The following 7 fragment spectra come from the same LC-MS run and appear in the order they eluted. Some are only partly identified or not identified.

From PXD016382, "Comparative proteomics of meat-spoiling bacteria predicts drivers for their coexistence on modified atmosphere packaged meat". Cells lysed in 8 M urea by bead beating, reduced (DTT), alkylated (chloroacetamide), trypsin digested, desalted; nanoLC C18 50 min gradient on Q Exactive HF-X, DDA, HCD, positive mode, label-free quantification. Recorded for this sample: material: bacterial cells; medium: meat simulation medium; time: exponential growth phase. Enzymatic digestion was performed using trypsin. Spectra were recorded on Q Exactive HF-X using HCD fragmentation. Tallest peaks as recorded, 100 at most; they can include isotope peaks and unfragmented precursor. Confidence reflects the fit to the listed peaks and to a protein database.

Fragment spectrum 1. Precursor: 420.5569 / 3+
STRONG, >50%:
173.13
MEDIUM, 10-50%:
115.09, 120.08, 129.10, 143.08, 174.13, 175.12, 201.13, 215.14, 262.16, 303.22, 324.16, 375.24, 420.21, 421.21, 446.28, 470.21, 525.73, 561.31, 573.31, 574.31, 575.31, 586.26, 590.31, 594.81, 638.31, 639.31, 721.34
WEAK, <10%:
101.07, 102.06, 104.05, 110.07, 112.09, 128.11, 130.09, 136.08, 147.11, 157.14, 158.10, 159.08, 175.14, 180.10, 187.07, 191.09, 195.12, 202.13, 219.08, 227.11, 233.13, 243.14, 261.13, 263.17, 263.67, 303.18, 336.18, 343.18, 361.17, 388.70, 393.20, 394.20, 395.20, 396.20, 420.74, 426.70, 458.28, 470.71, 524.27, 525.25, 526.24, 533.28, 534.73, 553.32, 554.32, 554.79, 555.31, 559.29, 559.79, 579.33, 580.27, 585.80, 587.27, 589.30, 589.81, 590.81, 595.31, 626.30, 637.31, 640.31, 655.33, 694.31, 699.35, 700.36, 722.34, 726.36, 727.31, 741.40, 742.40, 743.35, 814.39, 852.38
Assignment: AADRGDLN(+0.98)AISR [near certain]
Modified residues: deamidation on N8
Monoisotopic mass: 1258.6266 Da
Bond coverage: 8 of 11
Peak identities:
y1	175.12
b6	586.26
y3	375.24
y5	561.31
y4	446.28
a2	115.09
y2	262.16
b2	143.08
y11++	594.81
y10++	559.29
y11++ isotope	595.31
y10++ isotope	559.79
b7	699.35
b6 isotope	587.27
b8	814.39
y11-H2O++	585.80
y1-NH3	158.10
Imm-R-NH3	112.09

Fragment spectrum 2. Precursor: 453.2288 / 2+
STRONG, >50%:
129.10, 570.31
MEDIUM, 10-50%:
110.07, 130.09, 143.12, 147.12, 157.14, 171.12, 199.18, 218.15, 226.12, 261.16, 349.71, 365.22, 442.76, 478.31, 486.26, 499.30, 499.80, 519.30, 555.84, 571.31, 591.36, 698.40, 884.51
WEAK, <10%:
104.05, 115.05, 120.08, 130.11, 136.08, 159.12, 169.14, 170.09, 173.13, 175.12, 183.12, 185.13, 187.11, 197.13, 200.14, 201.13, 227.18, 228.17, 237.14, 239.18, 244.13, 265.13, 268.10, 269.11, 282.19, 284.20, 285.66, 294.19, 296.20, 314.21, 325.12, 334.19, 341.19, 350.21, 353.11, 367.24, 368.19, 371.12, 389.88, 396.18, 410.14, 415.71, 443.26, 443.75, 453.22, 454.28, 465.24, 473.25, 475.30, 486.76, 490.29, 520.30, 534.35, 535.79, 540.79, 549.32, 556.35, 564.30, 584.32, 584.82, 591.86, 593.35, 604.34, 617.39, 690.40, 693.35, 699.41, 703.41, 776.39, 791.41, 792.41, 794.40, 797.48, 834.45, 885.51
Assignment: GGD(-18.01)DTLFAK [long shot]; GGDD(-18.01)TLFAK [long shot]; GGDDT(-18.01)LFAK [long shot]
These differ only in where the modification sits.
Peak identities (top candidate):
y1-H2O	129.10
y1	147.12
y2	218.15
y3	365.22
y1-NH3	130.09
y4	478.31
y7	791.41
Imm-F	120.08
y2-NH3	201.13
b2	115.05
y8-H2O++	415.71
b5-H2O	410.14
y1-H2O isotope	130.11
y2-H2O	200.14
y7 isotope	792.41

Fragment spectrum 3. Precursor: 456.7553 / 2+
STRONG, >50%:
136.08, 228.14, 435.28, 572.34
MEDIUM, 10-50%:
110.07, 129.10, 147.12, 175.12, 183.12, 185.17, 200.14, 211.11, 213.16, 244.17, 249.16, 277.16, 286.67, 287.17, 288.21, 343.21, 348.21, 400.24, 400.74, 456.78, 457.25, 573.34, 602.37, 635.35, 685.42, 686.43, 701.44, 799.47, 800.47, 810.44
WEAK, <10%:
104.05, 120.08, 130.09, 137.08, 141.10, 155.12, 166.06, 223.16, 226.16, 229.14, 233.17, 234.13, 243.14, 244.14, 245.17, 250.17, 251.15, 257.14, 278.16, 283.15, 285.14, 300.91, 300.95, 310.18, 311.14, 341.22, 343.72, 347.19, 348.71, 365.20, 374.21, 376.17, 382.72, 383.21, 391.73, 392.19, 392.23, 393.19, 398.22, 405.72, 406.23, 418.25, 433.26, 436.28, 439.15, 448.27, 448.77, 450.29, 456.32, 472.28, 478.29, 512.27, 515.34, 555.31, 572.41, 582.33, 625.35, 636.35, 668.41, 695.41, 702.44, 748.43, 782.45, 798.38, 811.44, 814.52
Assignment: YLYLDPK with an M+1 precursor [very likely]
Modified residues: none
Monoisotopic mass: 910.4800 Da
Bond coverage: 5 of 6
Peak identities:
Imm-Y	136.08
y2	244.17
a2	249.16
y1	147.12
y5	635.35
y1-H2O	129.10
b2	277.16
y2-H2O	226.16
y1-NH3	130.09
y2 isotope	245.17
a2 isotope	250.17
y5 isotope	636.35
Imm-Y isotope	137.08
y6	748.43
y4	472.28
b2 isotope	278.16

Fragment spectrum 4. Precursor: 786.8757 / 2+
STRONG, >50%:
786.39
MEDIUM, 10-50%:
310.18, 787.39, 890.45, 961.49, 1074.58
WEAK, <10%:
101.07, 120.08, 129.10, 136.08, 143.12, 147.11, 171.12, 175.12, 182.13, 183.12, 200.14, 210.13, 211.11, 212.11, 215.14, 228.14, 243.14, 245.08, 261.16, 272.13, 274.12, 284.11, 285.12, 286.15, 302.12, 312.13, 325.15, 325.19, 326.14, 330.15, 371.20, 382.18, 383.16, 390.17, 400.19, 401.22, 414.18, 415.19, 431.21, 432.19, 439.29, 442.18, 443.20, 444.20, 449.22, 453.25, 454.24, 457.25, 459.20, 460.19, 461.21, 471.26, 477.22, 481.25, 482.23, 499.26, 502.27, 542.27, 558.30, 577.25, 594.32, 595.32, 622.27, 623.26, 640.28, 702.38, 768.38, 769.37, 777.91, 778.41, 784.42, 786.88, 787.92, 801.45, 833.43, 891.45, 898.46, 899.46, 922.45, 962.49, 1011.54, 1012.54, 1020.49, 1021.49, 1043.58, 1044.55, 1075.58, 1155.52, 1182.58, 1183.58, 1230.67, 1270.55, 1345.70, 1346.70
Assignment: LEM(+15.99)PYAEQFWGGK with an M+1 precursor [toss-up]
Peak identities:
y10	1182.58
y1	147.11
b2	243.14
y1-H2O	129.10
y10 isotope	1183.58
Imm-Y	136.08
b3	390.17
Imm-F	120.08
a2	215.14
y5	594.32
Imm-Q	101.07
y3	261.16
y5 isotope	595.32
y8	922.45

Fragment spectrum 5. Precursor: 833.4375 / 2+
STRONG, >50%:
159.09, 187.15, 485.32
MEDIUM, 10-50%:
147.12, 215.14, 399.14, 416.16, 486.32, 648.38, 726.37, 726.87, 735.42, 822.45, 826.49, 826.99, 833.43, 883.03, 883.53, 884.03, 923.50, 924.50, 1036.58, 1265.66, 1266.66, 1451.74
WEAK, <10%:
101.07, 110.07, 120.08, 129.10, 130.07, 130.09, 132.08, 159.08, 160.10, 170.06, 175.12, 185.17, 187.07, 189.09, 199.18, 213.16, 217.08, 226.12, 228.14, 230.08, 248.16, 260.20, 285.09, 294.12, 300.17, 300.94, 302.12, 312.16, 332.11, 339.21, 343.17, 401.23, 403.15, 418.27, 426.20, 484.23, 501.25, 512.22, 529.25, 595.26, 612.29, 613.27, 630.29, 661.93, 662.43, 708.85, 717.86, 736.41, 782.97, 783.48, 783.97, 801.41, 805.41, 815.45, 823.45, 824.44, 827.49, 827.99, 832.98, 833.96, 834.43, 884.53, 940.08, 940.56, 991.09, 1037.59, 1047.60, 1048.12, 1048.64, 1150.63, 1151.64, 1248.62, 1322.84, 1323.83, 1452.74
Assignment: TLWN(+0.98)NLTSSYPQLK [very likely]
Modified residues: deamidation on N4
Monoisotopic mass: 1664.8410 Da
Bond coverage: 11 of 13
Peak identities:
Imm-W	159.09
y4	485.32
a2	187.15
y11	1265.66
y8	923.50
y7	822.45
y12++	726.37
b2	215.14
y9	1036.58
y11 isotope	1266.66
y1	147.12
y12++ isotope	726.87
y6	735.42
y8 isotope	924.50
y12	1451.74
y5	648.38
int. WN(+0.98)N	416.16
y4 isotope	486.32
y2	260.20
int. PQ	226.12
y1-H2O	129.10
y10	1150.63
int. NL	228.14
y7 isotope	823.45
y1-NH3	130.09
Imm-W isotope	160.10
y12 isotope	1452.74
int. PQL	339.21
int. N(+0.98)N	230.08
int. LWN(+0.98)N	529.25
b5-NH3	613.27
b3	401.23
y9 isotope	1037.59
y12-NH3++	717.86
int. TS	189.09
int. N(+0.98)NL	343.17
Imm-Q	101.07
b5-H2O	612.29
y10 isotope	1151.64
parent-H2O++	824.44
int. WN(+0.98)	302.12
int. LW	300.17
y7-NH3	805.41
b5	630.29

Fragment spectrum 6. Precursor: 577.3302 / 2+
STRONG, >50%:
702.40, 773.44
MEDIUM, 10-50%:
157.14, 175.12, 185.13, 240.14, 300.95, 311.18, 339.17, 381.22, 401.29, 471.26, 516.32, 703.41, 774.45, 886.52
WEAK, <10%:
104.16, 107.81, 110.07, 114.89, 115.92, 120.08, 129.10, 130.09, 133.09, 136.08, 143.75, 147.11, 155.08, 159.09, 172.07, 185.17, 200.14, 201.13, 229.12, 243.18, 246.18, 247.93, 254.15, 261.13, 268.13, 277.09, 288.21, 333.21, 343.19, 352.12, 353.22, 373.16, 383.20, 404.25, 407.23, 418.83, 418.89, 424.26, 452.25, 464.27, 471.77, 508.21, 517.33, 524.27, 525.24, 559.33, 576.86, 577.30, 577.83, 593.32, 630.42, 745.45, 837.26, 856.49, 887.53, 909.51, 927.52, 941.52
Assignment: D(-18.01)GILAWDLLR [very likely]
Modified residues: dehydration on D1
Monoisotopic mass: 1152.6291 Da
Bond coverage: 7 of 9
Peak identities:
y5	702.40
y6	773.44
y4	516.32
y3	401.29
a3	240.14
y6 isotope	774.45
b4	381.22
y5 isotope	703.41
y1	175.12
int. LA-CO	157.14
y7	886.52
int. LA	185.13
a5	424.26
b3	268.13
Imm-W	159.09
b5	452.25
y2	288.21
y5-NH3++	343.19
int. DL	229.12
int. AWD	373.16
a4	353.22
y7 isotope	887.53
int. DL-CO	201.13

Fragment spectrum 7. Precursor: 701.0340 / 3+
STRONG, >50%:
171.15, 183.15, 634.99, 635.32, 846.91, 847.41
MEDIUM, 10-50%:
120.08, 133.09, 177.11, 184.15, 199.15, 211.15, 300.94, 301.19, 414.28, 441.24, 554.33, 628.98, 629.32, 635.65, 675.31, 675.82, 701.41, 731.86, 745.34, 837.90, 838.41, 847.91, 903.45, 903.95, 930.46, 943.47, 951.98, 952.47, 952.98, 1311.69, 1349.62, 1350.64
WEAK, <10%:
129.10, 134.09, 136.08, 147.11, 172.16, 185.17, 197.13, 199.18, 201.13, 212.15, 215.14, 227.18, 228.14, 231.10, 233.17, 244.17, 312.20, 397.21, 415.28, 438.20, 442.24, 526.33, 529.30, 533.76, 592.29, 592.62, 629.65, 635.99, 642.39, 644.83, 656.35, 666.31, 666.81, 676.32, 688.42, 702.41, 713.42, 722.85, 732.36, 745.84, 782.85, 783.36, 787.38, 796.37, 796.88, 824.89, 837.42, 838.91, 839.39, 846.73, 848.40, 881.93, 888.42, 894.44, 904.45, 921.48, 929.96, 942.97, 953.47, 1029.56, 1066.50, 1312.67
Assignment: VVPITEIPADWEALDIGPK, carrying a calcium ion in place of two protons (+37.947 Da) at an undetermined site [very likely]
Peak identities:
a2	171.15
int. PI-CO	183.15
y15++	846.91
y15++ isotope	847.41
y17+++	634.99
y17+++ isotope	635.32
y17++	951.98
y17++ isotope	952.47
y4	414.28
y17+++ 2nd isotope	635.65
b2	199.15
int. PI	211.15
y15++ 2nd isotope	847.91
int. PITE	441.24
y17++ 2nd isotope	952.98
y16++	903.45
y12	1349.62
y3	301.19
y15-H2O++	837.90
y12++	675.31
y16++ isotope	903.95
y17-NH3++	943.47
y12++ isotope	675.82
int. PITEI	554.33
y13++	731.86
y12 isotope	1350.64
int. PI-CO isotope	184.15
y14++	796.37
int. PIT	312.20
y17-H2O++	942.97
y1-H2O	129.10
y2	244.17
int. TE	231.10
y13++ isotope	732.36
y5	529.30
y16++ 2nd isotope	904.45
y1	147.11
y7	713.42
y12-H2O++ isotope	666.81
int. PITE isotope	442.24
a2 isotope	172.16
y17+++ 3rd isotope	635.99
y12++ 2nd isotope	676.32
y17++ 3rd isotope	953.47
y13-H2O++	722.85
y12-H2O++	666.31
y14-H2O++	787.38
y16-H2O++	894.44
int. IT	215.14
y14++ isotope	796.88
int. PI isotope	212.15
y4 isotope	415.28
int. VP	197.13
y6	642.39